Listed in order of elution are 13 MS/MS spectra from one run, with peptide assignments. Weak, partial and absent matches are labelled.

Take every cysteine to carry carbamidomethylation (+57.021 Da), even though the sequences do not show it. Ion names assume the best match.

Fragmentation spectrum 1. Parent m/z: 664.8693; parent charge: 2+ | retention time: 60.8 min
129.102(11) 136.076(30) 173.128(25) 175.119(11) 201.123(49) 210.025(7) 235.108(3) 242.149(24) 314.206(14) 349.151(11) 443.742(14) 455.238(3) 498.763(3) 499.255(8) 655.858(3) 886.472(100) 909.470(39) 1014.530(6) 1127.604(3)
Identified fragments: 175.119 (y1 +R); 886.472 (y8); 443.742 (y8 2+); 1014.530 (y9 +Q); 1127.604 (y10 +L); 201.123 (b2 +SI); 314.206 (b3 +L); 498.763 (y9-H2O 2+); 499.255 (y9-NH3 2+); 173.128 (a2); 655.858 (parent-NH3 2+); 242.149 (internal-LQ)
Sequence: SILQPVKNSEGR picked at isotope +1
Conf.: 80%
Other candidates: none of these, 20%

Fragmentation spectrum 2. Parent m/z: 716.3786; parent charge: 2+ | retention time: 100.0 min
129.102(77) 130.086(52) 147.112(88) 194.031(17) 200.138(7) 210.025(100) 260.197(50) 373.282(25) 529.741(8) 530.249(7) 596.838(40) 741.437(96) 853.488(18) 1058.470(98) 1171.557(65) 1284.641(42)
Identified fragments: 147.112 (y1 +K); 260.197 (y2 +L); 373.282 (y3 +L); 1058.470 (b9); 529.741 (b9 2+); 1171.557 (b10 +L); 1284.641 (b11 +L); 129.102 (y1-H2O); 130.086 (y1-NH3); 200.138 (a2)
Sequence: NLTREEEADLLK picked at isotope +1
Conf.: 90%
Modified residues: none
Molecular formula: C60H103N17O23

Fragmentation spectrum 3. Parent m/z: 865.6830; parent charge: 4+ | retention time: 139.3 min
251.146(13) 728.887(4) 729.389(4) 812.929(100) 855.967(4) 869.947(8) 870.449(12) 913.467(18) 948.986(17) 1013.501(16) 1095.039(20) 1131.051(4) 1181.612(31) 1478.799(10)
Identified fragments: 728.887 (y12 2+); 812.929 (y14 2+ +PA); 869.947 (y15 2+ +N); 913.467 (y16 2+ +S); 948.986 (y17 2+ +A); 1013.501 (y18 2+ +E); 1095.039 (y19 2+ +Y); 729.389 (y12 2+ isotope); 870.449 (y15 2+ isotope)
Sequence: VVDNTLQTAQQAYEASNPAPVRQEQPAVNYR picked at isotope +2
Conf.: 55%
Other candidates: none of these, 45%

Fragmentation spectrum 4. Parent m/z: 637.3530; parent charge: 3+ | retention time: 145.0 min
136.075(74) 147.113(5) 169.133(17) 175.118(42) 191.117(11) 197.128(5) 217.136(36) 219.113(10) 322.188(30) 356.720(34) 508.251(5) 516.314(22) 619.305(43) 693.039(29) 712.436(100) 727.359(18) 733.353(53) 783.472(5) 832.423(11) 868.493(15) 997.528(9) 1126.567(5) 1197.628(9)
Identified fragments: 175.118 (y1 +R); 516.314 (y4 +ILD); 712.436 (y6 +PV); 356.720 (y6 2+); 783.472 (y7 +A); 868.493 (b8); 997.528 (b9 +E); 1126.567 (b10 +E); 169.133 (internal-PV-CO); 197.128 (internal-PV)
Sequence: LLGREVAEEEAPVILDR picked at isotope +1
Conf.: 85%
Other candidates: none of these, 15%
Modified residues: none
Molecular formula: C83H141N23O28

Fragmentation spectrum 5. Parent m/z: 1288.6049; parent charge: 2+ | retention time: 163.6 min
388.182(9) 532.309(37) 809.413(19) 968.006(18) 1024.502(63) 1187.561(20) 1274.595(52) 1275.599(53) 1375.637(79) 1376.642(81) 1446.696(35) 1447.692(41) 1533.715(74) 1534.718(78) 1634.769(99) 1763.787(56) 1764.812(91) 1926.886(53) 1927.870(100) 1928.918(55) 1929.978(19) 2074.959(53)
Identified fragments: 532.309 (y5); 809.413 (y7 +NY); 1024.502 (y9 +SQ); 1187.561 (y10 +Y); 1274.595 (y11 +S); 1375.637 (y12 +T); 1446.696 (y13 +A); 1533.715 (y14 +S); 1634.769 (y15 +T); 1763.787 (y16 +E); 1926.886 (y17 +Y); 388.182 (internal-STAQ); 1275.599 (y11 isotope); 1376.642 (y12 isotope); 1447.692 (y13 isotope); 1534.718 (y14 isotope)
Sequence: ISTAQFYETSATSYSQNYSNLAK picked at isotope +2
Conf.: 98%
Modified residues: none
Molecular formula: C113H168N28O41

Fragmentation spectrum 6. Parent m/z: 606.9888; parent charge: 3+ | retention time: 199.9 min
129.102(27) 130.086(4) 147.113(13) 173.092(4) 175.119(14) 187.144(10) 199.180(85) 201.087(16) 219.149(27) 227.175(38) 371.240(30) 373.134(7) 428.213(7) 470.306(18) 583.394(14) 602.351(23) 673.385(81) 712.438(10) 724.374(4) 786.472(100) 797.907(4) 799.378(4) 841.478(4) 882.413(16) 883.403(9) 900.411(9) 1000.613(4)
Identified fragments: 175.119 (y1 +R); 371.240 (y3 +PV); 470.306 (y4 +V); 583.394 (y5 +I); 712.438 (y6 +E); 841.478 (y7 +E)
Sequence: AAAAQAAGFFAEEIVPVR picked at isotope +1
Conf.: 90%
Modified residues: none
Molecular formula: C83H128N22O24

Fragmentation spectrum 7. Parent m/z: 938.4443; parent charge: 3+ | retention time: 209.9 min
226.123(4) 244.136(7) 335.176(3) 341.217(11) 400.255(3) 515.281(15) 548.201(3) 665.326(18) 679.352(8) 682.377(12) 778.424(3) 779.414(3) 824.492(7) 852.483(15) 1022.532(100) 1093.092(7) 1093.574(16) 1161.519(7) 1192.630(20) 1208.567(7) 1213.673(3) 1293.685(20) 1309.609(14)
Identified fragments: 679.352 (y5); 778.424 (y6 +V); 1208.567 (y10); 1309.609 (y11 +T); 548.201 (b5); 1161.519 (b10)
Sequence: SMEEAIAKWDITQTDDEAVHTFFK picked at isotope +1
Conf.: 90%
Modified residues: none
Molecular formula: C125H186N30O42S

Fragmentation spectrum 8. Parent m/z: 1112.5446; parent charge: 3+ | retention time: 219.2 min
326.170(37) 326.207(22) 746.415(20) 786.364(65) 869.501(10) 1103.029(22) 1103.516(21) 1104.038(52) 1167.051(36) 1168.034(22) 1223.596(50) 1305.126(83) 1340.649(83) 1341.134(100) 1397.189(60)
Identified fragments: 869.501 (y7); 1103.029 (y19 2+); 1167.051 (y20 2+ +Q); 1223.596 (y21 2+ +L); 1305.126 (y22 2+ +Y); 1340.649 (y23 2+ +A); 1397.189 (y24 2+ +L); 326.170 (internal-PEV)
Sequence: DTPEVLAYLQAENAYQEACLADQAPLRER picked at isotope +1
Conf.: 90%
Modified residues: only the fixed ones
Molecular formula: C143H224N40O50S

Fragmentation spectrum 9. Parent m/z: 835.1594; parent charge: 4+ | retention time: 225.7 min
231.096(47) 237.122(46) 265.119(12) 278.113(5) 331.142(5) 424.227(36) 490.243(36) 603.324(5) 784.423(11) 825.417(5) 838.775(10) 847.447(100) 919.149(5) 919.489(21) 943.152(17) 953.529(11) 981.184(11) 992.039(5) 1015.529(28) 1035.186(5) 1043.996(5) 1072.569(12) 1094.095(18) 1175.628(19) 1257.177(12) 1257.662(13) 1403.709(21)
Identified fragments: 490.243 (y4); 603.324 (y5 +L); 847.447 (y7 +PF); 424.227 (y7 2+); 1015.529 (y9 +PA); 1072.569 (y10 +G); 331.142 (b3 +MQA)
Sequence: MQAAKPLYDYPKYWAECFGPAPFLPMSR picked at isotope +3
Conf.: 55%
Other candidates: none of these, 45%

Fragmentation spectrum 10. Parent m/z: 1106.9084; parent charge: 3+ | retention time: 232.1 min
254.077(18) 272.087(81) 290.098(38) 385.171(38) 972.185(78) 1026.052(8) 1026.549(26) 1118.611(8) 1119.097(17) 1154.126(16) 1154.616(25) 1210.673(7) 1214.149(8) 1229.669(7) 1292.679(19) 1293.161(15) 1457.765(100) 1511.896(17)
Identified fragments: 1026.052 (y19 2+); 1118.611 (y21 2+ +GK); 1154.126 (y22 2+ +A); 1210.673 (y23 2+ +L); 1457.765 (y27 2+); 290.098 (b3 +DSS); 272.087 (b3-H2O); 385.171 (b4-H2O); 1026.549 (y19 2+ isotope)
Sequence: DSSIPFSYLAGKPEPVGYSHDIQLAVVDALK picked at isotope +2
Conf.: 60%
Other candidates: none of these, 40%

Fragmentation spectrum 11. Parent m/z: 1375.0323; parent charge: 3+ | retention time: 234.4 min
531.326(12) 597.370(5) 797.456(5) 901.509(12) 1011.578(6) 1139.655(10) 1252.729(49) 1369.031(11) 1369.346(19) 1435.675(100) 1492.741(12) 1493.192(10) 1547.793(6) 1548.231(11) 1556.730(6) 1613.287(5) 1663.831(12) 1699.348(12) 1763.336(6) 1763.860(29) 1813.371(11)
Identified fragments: 531.326 (y4); 901.509 (y8); 1435.675 (y27 2+); 1763.336 (y33 2+); 597.370 (b5); 797.456 (b7 +EA); 1011.578 (b9 +TL); 1139.655 (b10 +Q); 1252.729 (b11 +I); 1547.793 (y14-H2O); 1663.831 (y15-NH3); 1369.031 (parent-NH3 3+)
Sequence: LQQKVEATLQIPGGEVVANAEHEDMYAAIDALADKLDR picked at isotope +1
Conf.: 35%
Other candidates: LQQKVEATLQIPGGEVVAN(deam)AEHEDMYAAIDALADKLDR, 15%; none of these, 50%
Either deamidation, or the instrument picked a heavier isotope.

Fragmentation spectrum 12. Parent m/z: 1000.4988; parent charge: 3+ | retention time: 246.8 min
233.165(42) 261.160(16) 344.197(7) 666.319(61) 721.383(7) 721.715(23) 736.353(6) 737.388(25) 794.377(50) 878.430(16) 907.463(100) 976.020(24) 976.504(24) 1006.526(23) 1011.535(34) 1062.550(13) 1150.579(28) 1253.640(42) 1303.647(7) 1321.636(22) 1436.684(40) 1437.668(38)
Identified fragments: 666.319 (y5); 794.377 (y6 +Q); 907.463 (y7 +L); 1006.526 (y8 +V); 1150.579 (y10 +GS); 1436.684 (y13 +DGN); 261.160 (b2 +FI); 1321.636 (b11); 344.197 (b3-H2O); 1303.647 (b11-H2O); 233.165 (a2)
Sequence: FITVEANFWVNQLDGNGSVLQSEQFR picked at isotope +1
Conf.: 85%
Other candidates: none of these, 15%
Modified residues: none
Molecular formula: C135H200N36O42

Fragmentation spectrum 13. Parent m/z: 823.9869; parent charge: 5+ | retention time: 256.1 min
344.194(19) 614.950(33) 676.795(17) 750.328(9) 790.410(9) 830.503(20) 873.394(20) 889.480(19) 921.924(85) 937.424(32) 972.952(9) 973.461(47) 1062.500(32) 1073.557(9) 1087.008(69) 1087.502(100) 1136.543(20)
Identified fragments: 676.795 (y12 2+); 750.328 (y13 2+ +F); 873.394 (y15 2+ +FV); 921.924 (y16 2+ +P); 614.950 (y16 3+); 937.424 (b18 2+); 972.952 (b19 2+ +A); 1087.008 (b21 2+ +LD); 1136.543 (b22 2+ +V); 344.194 (internal-VPF); 973.461 (b19 2+ isotope); 1087.502 (b21 2+ isotope)
Sequence: DNKHSVGSGMQQALGYAEALDVPFVFSSN(deam)GDGFLFHDR picked at isotope +2
Conf.: 60%
Other candidates: none of these, 40%

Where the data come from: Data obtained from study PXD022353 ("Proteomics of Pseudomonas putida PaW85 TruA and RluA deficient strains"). Taxon: Pseudomonas putida KT2440. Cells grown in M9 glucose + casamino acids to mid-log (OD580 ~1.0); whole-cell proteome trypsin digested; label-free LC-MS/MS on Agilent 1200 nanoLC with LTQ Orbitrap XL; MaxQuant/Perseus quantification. The proteins were cleaved with trypsin. The experiment used LTQ Orbitrap XL as its mass spectrometer.